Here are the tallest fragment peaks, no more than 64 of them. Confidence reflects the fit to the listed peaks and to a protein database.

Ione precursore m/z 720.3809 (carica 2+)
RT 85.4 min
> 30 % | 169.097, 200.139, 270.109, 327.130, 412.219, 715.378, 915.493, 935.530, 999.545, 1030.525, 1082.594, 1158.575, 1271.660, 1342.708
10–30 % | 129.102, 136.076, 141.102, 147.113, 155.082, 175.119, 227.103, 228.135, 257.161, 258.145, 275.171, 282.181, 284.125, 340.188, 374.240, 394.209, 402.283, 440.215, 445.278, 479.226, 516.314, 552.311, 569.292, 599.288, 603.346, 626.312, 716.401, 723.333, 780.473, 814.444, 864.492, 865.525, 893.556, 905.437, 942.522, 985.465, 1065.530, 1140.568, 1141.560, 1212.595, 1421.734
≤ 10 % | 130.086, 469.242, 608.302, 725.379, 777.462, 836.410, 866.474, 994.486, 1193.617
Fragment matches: y1+ 175.119, y4+ 552.311, y5+ 715.378, y6+ 814.444, y7+ 915.493, y8+ 1030.525, y9+ 1158.575, y10+ 1271.660, y11+ 1342.708, b2+ 169.097, b3+ 282.181, b6+ 626.312, b7+ 725.379, y9-H2O+ 1140.568, y9-NH3+ 1141.560, b6-H2O+ 608.302, a2+ 141.102, Imm-Y 136.076
Top candidate: PALQDTVYTYLR
Match probability: 0.99
PTMs: none
Molecular formula: C66H102N16O20
Theoretical neutral mass: 1438.7456 Da
Mass error: +1.1 ppm
Matched intensity: 43%
Backbone bonds with an ion: 9 of 11
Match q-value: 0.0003
Observed mass: 1438.747 Da

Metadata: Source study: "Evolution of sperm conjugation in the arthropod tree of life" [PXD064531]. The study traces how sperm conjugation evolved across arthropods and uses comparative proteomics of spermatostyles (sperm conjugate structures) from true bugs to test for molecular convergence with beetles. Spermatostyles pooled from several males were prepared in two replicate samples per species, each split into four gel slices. The sample: organism: Cuerna striata; material: spermatostyles (pooled from several males); extract: SDS-PAGE gel slice, in-gel tryptic digest; fraction: gel slice 4. The proteins were cleaved with trypsin. Acquired on Orbitrap Fusion Lumos.